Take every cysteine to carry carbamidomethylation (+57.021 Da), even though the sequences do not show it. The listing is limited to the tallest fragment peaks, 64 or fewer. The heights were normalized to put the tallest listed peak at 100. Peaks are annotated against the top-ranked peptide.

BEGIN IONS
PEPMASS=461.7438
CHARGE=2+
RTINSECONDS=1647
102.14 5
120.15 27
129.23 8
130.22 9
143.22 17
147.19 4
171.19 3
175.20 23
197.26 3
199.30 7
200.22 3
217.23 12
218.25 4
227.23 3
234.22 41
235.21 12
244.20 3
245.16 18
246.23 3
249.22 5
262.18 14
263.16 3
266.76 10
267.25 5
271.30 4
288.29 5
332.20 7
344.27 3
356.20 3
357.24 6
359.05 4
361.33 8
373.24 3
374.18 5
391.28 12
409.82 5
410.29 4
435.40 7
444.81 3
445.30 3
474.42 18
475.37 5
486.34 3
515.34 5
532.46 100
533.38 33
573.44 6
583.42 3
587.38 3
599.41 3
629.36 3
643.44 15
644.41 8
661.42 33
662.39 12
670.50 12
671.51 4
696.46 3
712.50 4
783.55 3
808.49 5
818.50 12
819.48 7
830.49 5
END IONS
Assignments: 175.20 y1 +R; 288.29 y2 +I; 435.40 y3 +F; 532.46 y4 +P; 266.76 y4^2; 661.42 y5 +E; 808.49 y6 +F; 262.18 b2 +NF; 391.28 b3 +E; 271.30 y2-NH3; 515.34 y4-NH3; 643.44 y5-H2O; 244.20 b2-H2O; 245.16 b2-NH3; 373.24 b3-H2O; 374.18 b3-NH3; 234.22 a2; 120.15 immonium F; 533.38 y4 M+1; 662.39 y5 M+1
Potential peptides: {"NFEPFIR": 0.99}
Modified residues: none; Molecular formula: C44H63N11O11; Calculated monoisotopic mass: 921.4709 Da; Mass error: +2.4 ppm; Intensity explained: 59%; Source protein: Uncharacterized protein (Nmar_1758, A9A3V4); Species: Nitrosopumilus maritimus; Observed mass: 921.473 Da; Order taken from the database: none

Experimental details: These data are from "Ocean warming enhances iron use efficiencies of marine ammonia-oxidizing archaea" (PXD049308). Sampled organism(s): Nitrosopumilus maritimus SCM1. Experimental condition: strain: SCM1; material: whole cells; medium: trace metal clean medium with 1 mM ammonia. Digestion of the proteins employed trypsin. Acquisition was done on Orbitrap Fusion. Low-resolution MS/MS; allow 0.5 m/z on fragment masses.